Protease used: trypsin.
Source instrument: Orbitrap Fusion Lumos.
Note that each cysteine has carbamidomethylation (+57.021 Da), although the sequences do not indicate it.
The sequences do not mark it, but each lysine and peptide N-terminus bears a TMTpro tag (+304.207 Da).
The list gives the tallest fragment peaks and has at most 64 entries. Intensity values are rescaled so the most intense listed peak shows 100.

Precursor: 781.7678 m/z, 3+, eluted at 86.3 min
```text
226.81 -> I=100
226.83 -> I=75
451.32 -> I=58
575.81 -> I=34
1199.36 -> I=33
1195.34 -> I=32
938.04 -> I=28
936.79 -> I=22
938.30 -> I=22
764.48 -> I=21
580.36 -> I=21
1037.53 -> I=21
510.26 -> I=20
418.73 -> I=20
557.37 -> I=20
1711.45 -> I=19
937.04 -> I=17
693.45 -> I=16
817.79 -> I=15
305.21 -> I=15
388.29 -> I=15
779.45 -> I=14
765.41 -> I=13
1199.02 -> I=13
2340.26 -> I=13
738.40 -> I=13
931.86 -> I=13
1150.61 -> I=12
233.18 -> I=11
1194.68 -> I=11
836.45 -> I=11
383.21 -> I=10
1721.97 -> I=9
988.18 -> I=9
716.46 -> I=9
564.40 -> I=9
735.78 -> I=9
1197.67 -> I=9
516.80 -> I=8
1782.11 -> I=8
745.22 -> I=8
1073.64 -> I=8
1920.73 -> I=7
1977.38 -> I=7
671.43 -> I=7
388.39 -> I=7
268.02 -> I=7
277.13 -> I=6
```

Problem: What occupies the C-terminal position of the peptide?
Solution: Lysine, K.

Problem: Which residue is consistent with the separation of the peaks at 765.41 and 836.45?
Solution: Gap: 71.04 | Match: alanine (A) | Residue mass: 71.04

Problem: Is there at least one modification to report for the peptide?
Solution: No, none to report.

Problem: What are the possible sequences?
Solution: MSIEASNLMGQIALEK
P(correct): 0.99

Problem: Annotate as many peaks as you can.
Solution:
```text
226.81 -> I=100 none
226.83 -> I=75 none
451.32 -> I=58 y1
575.81 -> I=34 none
1199.36 -> I=33 none
1195.34 -> I=32 none
938.04 -> I=28 none
936.79 -> I=22 none
938.30 -> I=22 none
764.48 -> I=21 y4
580.36 -> I=21 y2
1037.53 -> I=21 b7
510.26 -> I=20 none
418.73 -> I=20 none
557.37 -> I=20 none
1711.45 -> I=19 none
937.04 -> I=17 none
693.45 -> I=16 y3
817.79 -> I=15 none
305.21 -> I=15 tag ion
388.29 -> I=15 none
779.45 -> I=14 none
765.41 -> I=13 b4
1199.02 -> I=13 none
2340.26 -> I=13 none
738.40 -> I=13 none
931.86 -> I=13 none
1150.61 -> I=12 b8
233.18 -> I=11 none
1194.68 -> I=11 none
836.45 -> I=11 b5
383.21 -> I=10 none
1721.97 -> I=9 none
988.18 -> I=9 none
716.46 -> I=9 none
564.40 -> I=9 none
735.78 -> I=9 none
1197.67 -> I=9 none
516.80 -> I=8 none
1782.11 -> I=8 none
745.22 -> I=8 none
1073.64 -> I=8 none
1920.73 -> I=7 none
1977.38 -> I=7 none
671.43 -> I=7 none
388.39 -> I=7 none
268.02 -> I=7 none
277.13 -> I=6 none
```

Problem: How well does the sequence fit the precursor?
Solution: A theoretical m/z of 781.7684 puts the error at -0.8 ppm.

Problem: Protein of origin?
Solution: Soluble lytic murein transglycosylase (Bd2711, Q6MJQ8), residues 96 to 111.

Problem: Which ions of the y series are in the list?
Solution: y1, y2, y3 and y4.

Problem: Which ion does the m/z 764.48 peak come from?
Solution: What appears at m/z 764.48 is y4, namely the last 4 residues (ALEK), charge 1+.